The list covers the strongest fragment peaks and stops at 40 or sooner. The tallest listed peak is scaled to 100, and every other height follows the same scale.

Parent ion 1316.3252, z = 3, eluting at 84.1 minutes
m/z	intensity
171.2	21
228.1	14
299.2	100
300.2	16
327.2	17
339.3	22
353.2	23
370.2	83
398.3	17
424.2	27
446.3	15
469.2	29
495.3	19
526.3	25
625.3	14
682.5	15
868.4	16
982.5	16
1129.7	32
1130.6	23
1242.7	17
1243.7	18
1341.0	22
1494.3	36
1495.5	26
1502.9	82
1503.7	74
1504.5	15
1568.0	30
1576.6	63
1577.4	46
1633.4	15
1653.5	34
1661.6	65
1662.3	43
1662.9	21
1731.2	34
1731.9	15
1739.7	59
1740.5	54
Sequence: GLQAVGVGIFPNLGLVNHDCWPNCTVIFNNGNHEAVK
Confidence: high
Calculated monoisotopic mass: 3945.9407 Da
Mass error: +3.3 ppm
Explained intensity: 63%
Backbone bonds with an ion: 15 of 36
Protein: Histone-lysine N-methyltransferase SMYD1 (SMYD1, Q8NB12)
Position in protein: 189-225
Observed mass: 3945.954 Da
Identified fragments: y4 (446.3), y8 (868.4), y9 (982.5), y10 (1129.7), y11 (1242.7), y24^2+ (1341.0), y27^2+ (1502.9), y28^2+ (1576.6), y29^2+ (1633.4), y30^2+ (1661.6), y32^2+ (1739.7), b2 (171.2), b3 (299.2), b4 (370.2), b5 (469.2), b6 (526.3), b7 (625.3), b8 (682.5), b9^2+ (398.3), y2-18 (228.1), y27-18^2+ (1494.3), y28-18^2+ (1568.0), b4-17 (353.2), y10 isotope (1130.6)

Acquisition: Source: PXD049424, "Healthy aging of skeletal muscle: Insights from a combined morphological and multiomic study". Origin (species): Homo sapiens. Sample details: material: skeletal muscle biopsy; clinical group: healthy (no neuromuscular disorder); extract: whole tissue protein lysate, tryptic digest. The protease used was trypsin. Fragmentation by HCD; spectra measured on Orbitrap Fusion Lumos. The fragment scans are low resolution (about ±0.5 m/z).